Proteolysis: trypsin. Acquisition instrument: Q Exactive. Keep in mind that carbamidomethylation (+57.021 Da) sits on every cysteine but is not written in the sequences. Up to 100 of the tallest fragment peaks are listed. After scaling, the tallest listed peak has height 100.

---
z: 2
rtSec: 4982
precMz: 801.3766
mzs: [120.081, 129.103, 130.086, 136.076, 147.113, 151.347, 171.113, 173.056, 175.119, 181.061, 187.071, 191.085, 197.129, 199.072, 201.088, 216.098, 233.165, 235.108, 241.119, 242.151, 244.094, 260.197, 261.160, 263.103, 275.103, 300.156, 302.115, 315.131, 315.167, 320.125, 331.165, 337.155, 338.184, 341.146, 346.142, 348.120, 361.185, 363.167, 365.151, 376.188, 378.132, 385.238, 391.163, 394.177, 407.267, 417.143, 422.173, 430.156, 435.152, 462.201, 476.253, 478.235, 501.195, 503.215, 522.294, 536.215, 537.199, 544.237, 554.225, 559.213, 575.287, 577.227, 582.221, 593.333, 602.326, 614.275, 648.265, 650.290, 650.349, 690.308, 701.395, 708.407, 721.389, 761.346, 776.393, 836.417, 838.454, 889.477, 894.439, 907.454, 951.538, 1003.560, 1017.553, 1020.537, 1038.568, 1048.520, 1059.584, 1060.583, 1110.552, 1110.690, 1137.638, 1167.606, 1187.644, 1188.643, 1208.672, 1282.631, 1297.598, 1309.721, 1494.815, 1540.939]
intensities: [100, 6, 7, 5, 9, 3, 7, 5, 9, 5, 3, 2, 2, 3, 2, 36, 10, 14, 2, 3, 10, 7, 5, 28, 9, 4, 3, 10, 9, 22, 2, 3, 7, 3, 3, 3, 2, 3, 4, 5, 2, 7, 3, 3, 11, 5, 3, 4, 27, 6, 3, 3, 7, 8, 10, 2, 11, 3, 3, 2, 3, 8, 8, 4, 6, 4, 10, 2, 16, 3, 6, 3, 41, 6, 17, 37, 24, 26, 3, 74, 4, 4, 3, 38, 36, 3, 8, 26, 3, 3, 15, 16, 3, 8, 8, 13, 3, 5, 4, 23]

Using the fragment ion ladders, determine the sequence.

For precursor m/z 801.3766 and charge 2+: neutral mass 1600.739 Da.

y series, read from the C-terminus, beginning at water plus a proton (19.018):
y1 147.113: +128.095 = K
y2 260.197: +113.084 = L/I
y3 407.267: +147.070 = F
y4 522.294: +115.027 = D
y5 593.333: +71.039 = A
y6 650.349: +57.016 = G
y7 721.389: +71.040 = A
y8 836.417: +115.028 = D
y9 907.454: +71.037 = A
y10 1020.537: +113.083 = L/I
y11 1167.606: +147.069 = F
y12 1282.631: +115.025 = D
Mass difference, last y ion to MH+: 319.11 = unidentified residues

b series from the N-terminal end, starting value H+ (1.007):
b2 173.056: +172.049 = a mass that would fit D + G
b3 320.125: +147.069 = F
b4 435.152: +115.027 = D
b5 582.221: +147.069 = F

That gives [172.049]FDFLADAGADFLK; these steps do not settle the rest. Mass does not tell L from I, so L stands for either.

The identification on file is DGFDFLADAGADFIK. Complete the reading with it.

DG accounts for the 172.049 gap (calc. 172.048).
Calculated mass 1600.741 Da; observed 1600.739 Da.

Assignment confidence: 0.99
Annotated peaks: y1 = 147.11 | y2 = 260.20 | y3 = 407.27 | y4 = 522.29 | y5 = 593.33 | y6 = 650.35 | y7 = 721.39 | y8 = 836.42 | y9 = 907.45 | y10 = 1020.54 | y11 = 1167.61 | y12 = 1282.63 | b2 = 173.06 | b3 = 320.13 | b4 = 435.15 | b5 = 582.22 | y1-H2O = 129.10 | y1-NH3 = 130.09 | b3-H2O = 302.12 | b4-H2O = 417.14 | a5 = 554.23 | int AD = 187.07 | int FL-CO = 233.17 | int FD-CO = 235.11 | int DAG = 244.09 | int FL = 261.16 | int FD = 263.10 | int LAD = 300.16 | int ADAG = 315.13 | int DFL = 376.19 | int GADF = 391.16 | F immonium = 120.08
Looks chimeric with: SQVFSTAADGQTAVSIHVLQGER/3 at m/z 801.08, with y1 = 175.12 | b2 = 216.10 | b3 = 315.17 | y3 = 361.19 | y5 = 602.33 | y6 = 701.40 | y7 = 838.45 | y8 = 951.54 | y9 = 1038.57 | y10 = 1137.64 | y11 = 1208.67 | y12 = 1309.72 | y14 = 1494.82